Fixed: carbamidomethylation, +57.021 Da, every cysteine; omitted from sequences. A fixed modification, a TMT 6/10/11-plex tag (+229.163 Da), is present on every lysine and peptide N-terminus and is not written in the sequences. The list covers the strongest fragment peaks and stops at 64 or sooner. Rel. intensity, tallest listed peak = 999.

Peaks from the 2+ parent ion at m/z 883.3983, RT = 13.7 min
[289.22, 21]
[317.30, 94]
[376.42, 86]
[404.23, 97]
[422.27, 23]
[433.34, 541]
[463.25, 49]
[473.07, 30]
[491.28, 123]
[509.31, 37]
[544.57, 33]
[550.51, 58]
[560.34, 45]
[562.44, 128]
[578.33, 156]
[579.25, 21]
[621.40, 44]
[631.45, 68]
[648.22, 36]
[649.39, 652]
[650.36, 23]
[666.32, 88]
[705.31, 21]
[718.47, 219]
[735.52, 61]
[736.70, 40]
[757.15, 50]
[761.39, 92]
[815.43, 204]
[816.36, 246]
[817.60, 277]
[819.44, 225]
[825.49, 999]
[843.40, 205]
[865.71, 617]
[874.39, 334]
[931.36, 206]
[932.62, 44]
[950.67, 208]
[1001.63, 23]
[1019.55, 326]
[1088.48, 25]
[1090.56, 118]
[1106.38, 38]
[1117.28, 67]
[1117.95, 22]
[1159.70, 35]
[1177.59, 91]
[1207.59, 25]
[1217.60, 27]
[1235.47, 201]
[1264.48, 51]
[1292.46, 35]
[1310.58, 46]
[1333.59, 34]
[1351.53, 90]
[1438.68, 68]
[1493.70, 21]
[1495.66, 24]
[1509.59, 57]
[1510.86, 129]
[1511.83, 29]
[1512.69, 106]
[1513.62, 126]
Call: SSSSAS[Phospho]DGESEGK
Conf.: 80%
Runners-up: SSSS[Phospho]ASDGESEGK 15%
From protein: RNA polymerase II subunit A C-terminal domain phosphatase (CTDP1, Q9Y5B0) | Location: 469-481
Peak assignments (top candidate): 376.42 [y1]; 433.34 [y2]; 562.44 [y3]; 950.67 [y7]; 317.30 [b1]; 404.23 [b2]; 491.28 [b3]; 578.33 [b4]; 816.36 [b6]; 931.36 [b7]; 1333.59 [b11]; 761.39 [y5-NH3]; 932.62 [y7-H2O]; 1019.55 [y8-H3PO4]; 1090.56 [y9-H3PO4]; 1177.59 [y10-H3PO4]; 1264.48 [y11-H3PO4]; 1351.53 [y12-H3PO4]; 560.34 [b4-H2O]; 718.47 [b6-H3PO4]; 1106.38 [b10-H3PO4]; 1235.47 [b11-H3PO4]; 1292.46 [b12-H3PO4]; 289.22 [a1]; 463.25 [a3]; 621.40 [a5]; 649.39 [y4 or b5]; 874.39 [prec-H2O^2]; 579.25 [b4 isotope]

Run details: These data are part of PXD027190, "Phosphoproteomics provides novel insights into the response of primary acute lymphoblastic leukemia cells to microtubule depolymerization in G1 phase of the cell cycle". This one is from Homo sapiens. RIPA lysis, FASP trypsin/LysC digestion, TMT10-plex labelling, TiO2 and Fe-NTA phosphopeptide enrichment, basic pH RP fractionation into 18 super-fractions, nanoLC C18, Orbitrap Fusion Lumos SPS-MS3. Sample details: strain: ALL-5 primary acute lymphoblastic leukemia cells; material: cells (G1 phase, elutriated); health: acute lymphoblastic leukemia; medium: Iscove's Modified Dulbecco's Medium with supplements; extract: phosphopeptide enriched (TiO2 and Fe-NTA). Cleavage enzyme: trypsin. The experiment used Orbitrap Fusion Lumos as its mass spectrometer. The fragment scans are low resolution (about ±0.5 m/z).